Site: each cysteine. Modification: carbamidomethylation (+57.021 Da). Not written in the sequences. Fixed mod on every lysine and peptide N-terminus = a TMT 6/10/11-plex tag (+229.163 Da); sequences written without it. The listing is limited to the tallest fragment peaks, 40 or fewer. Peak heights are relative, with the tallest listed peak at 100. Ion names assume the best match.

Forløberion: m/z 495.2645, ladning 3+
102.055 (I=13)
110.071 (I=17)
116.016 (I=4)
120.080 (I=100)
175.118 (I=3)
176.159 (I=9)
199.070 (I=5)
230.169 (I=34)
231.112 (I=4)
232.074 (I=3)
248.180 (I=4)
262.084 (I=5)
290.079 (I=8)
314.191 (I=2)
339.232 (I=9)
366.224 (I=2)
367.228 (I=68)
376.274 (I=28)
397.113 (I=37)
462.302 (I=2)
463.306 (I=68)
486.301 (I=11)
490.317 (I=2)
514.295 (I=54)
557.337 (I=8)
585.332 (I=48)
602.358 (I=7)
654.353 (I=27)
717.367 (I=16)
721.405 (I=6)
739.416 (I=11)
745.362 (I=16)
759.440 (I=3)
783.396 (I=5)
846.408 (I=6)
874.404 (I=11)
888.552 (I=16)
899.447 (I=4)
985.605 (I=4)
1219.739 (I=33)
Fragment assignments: 376.274 y1; 463.306 y2; 739.416 y4; 899.447 y5; 367.228 b1; 514.295 b2; 585.332 b3; 745.362 b4; 874.404 b5; 721.405 y4-H2O; 339.232 a1; 486.301 a2; 557.337 a3; 717.367 a4; 846.408 a5; 232.074 internal AC; 262.084 internal CE-CO; 290.079 internal CE; 102.055 imm(E); 110.071 imm(H); 120.080 imm(F); 230.169 whole tag
Peptide candidates:
- HFACEFSK | high, 99%
Chemical formula: C62[13C]8H104N14[15N]2O17S | Theoretical neutral mass: 1482.7695 Da | Precursor error: +1.5 ppm | Intensity explained: 76% | Backbone bonds with an ion: 7 of 7 | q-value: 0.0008 | Measured neutral mass: 1482.772 Da

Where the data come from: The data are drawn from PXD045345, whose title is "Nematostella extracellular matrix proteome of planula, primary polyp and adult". organism=Nematostella vectensis. Conditions of this sample: material: decellularized mesoglea (extracellular matrix). The proteins had been digested by trypsin. Mass spectrometer used: Q Exactive.